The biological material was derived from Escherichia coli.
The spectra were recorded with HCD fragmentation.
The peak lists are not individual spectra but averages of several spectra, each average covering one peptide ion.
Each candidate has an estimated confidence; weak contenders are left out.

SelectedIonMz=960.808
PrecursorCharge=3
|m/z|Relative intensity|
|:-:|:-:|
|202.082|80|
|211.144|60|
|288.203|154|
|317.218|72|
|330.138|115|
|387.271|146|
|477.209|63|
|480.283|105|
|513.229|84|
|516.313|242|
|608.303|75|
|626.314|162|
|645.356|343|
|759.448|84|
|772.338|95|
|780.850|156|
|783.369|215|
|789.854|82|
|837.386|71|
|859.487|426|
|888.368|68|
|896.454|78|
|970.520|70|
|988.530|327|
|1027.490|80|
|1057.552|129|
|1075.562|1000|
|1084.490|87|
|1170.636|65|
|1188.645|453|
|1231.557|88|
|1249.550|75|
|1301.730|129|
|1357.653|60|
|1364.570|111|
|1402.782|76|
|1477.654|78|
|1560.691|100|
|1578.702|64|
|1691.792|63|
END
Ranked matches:
  SNQFGDTR(cit)IDDDLTLLSETLEEVLR - fairly confident
  SN(deam)QFGDTRIDDDLTLLSETLEEVLR - doubtful
Molecular formula: C122H198N32O48
Monoisotopic mass: 2879.4036 Da
Intensity explained: 63%
Protein match: Protein ElaB (elaB, P0AEH5)
Location: 2-26
Organism: Escherichia coli
Residues whose order the peaks leave open: S1-N2, G5-L13, T19-L20, L24-R25
Fragment assignments (first sequence): 1075.562 (y9); 1188.645 (y10); 859.487 (y7); 645.356 (y5); 988.530 (y8); 516.313 (y4); 288.203 (y2); 387.271 (y3); 1301.730 (y11); 1057.552 (y9-H2O); 330.138 (b3); 202.082 (b2); 1402.782 (y12); 970.520 (y8-H2O); 1170.636 (y10-H2O); 477.209 (b4)